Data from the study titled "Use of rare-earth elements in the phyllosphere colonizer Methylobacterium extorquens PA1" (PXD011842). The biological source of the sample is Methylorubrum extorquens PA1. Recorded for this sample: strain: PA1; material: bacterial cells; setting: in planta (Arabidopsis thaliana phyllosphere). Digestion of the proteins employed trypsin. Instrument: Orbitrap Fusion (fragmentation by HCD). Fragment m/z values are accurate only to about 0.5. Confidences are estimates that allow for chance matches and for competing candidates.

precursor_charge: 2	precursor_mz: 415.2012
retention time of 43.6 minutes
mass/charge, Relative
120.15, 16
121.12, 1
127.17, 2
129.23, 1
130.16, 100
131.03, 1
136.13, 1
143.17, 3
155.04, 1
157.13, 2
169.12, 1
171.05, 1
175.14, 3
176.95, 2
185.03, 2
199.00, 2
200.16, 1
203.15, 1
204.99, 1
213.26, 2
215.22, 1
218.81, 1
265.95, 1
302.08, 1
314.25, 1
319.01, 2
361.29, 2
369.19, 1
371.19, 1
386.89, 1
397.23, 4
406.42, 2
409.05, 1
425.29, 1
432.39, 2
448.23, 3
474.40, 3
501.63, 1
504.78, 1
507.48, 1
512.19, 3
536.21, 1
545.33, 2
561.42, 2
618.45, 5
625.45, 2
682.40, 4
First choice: FGISMM(+15.99)K
Confidence in the match: 75%
Other possibilities: FGISM(+15.99)MK 20%
Same sequence; the site is what is uncertain.
Fragment matches (best match): y1-NH3+ = 130.16 | y4+ = 512.19 | y6+ = 682.40